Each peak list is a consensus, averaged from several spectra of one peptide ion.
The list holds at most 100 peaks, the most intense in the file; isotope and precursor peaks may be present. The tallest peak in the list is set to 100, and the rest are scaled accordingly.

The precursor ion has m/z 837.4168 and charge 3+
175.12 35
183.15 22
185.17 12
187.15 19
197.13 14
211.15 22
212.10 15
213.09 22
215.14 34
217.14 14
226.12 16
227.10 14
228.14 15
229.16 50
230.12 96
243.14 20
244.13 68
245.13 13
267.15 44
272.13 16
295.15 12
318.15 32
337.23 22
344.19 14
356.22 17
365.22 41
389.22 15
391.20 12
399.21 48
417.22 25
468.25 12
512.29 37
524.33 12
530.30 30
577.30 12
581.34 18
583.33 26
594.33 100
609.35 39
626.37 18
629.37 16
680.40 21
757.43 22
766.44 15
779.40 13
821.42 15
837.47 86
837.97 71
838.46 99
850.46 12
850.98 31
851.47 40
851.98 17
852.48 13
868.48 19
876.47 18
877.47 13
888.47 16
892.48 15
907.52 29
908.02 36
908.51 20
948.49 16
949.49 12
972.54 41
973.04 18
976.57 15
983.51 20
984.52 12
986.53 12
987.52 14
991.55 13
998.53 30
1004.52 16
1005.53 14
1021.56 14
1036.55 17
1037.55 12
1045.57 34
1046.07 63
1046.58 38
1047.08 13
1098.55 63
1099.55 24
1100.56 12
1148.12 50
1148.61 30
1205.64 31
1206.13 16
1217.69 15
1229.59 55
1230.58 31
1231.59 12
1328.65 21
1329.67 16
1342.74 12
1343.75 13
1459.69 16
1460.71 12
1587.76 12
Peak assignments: 175.12 [y1 +R], 524.33 [y4 +HLV], 868.48 [y7 +ASW], 983.51 [y8 +D], 1098.55 [y9 +N[+0.9840]], 1229.59 [y10 +M], 1328.65 [y11 +V], 1459.69 [y12 +M], 1587.76 [y13 +Q], 295.15 [b2 +FF], 267.15 [a2], 984.52 [y8 13C], 1099.55 [y9 13C], 1100.56 [y9 13C2], 1230.58 [y10 13C], 1231.59 [y10 13C2], 1329.67 [y11 13C], 1460.71 [y12 13C]
Likeliest peptide: FFPGYVLVQMVMN[+0.9840]DASWHLVR
Probability: 99%
Mods: deamidation on N13 | Molecular formula: C118H172N28O29S2 | Calculated monoisotopic mass: 2509.2286 Da | Matched intensity: 16% | Cleavages seen: 10 of 20 | Taxon: Escherichia coli | Residues whose order the peaks leave open: P3-V8, A15-W17, H18-V20

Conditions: Sampled organism(s): Escherichia coli. Fragmented using HCD.